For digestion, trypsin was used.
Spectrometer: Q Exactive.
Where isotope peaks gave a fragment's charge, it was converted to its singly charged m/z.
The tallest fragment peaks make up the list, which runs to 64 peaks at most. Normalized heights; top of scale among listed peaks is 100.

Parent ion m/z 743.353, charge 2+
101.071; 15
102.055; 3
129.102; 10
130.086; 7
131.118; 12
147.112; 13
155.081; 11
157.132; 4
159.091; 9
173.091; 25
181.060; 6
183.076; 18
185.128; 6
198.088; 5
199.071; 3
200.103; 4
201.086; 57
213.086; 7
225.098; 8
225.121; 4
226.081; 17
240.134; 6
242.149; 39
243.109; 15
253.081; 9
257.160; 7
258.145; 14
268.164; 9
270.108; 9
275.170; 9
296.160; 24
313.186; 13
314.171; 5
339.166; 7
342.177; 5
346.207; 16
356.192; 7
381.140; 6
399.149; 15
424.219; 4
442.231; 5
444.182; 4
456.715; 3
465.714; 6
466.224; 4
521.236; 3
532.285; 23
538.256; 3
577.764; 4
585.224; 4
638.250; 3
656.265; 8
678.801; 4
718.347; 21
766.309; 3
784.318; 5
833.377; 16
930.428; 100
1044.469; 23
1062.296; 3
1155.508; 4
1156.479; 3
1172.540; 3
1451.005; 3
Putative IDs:
* EALQNPDGEWAQK | 99%
Matched intensity: 80% | Cleavages seen: 10 of 12 | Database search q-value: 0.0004 | Order not shown by the fragments: E1-A2, G8-E9
Ion assignments:
101.071; 15 Q immonium
102.055; 3 a1
129.102; 10 y1-H2O
130.086; 7 y1-NH3
131.118; 12 unassigned
147.112; 13 y1
155.081; 11 unassigned
157.132; 4 internal AL-CO
159.091; 9 W immonium
173.091; 25 a2
181.060; 6 unassigned
183.076; 18 b2-H2O
185.128; 6 internal AL
198.088; 5 unassigned
199.071; 3 unassigned
200.103; 4 internal AQ
201.086; 57 b2
213.086; 7 internal PD
225.098; 8 unassigned
225.121; 4 unassigned
226.081; 17 unassigned
240.134; 6 unassigned
242.149; 39 internal LQ
243.109; 15 internal QN
253.081; 9 unassigned
257.160; 7 y2-H2O
258.145; 14 y2-NH3
268.164; 9 unassigned
270.108; 9 internal PDG
275.170; 9 y2
296.160; 24 b3-H2O
313.186; 13 internal ALQ
314.171; 5 b3
339.166; 7 unassigned
342.177; 5 unassigned
346.207; 16 y3
356.192; 7 internal LQN
381.140; 6 unassigned
399.149; 15 internal PDGE
424.219; 4 b4-H2O
442.231; 5 b4
444.182; 4 unassigned
456.715; 3 y8-H2O 2+
465.714; 6 y8 2+
466.224; 4 unassigned
521.236; 3 unassigned
532.285; 23 y4
538.256; 3 b5-H2O
577.764; 4 y10-H2O 2+
585.224; 4 internal PDGEW
638.250; 3 unassigned
656.265; 8 internal PDGEWA
678.801; 4 unassigned
718.347; 21 y6
766.309; 3 unassigned
784.318; 5 unassigned
833.377; 16 y7
930.428; 100 y8
1044.469; 23 y9
1062.296; 3 unassigned
1155.508; 4 y10-NH3
1156.479; 3 unassigned
1172.540; 3 unassigned
1451.005; 3 unassigned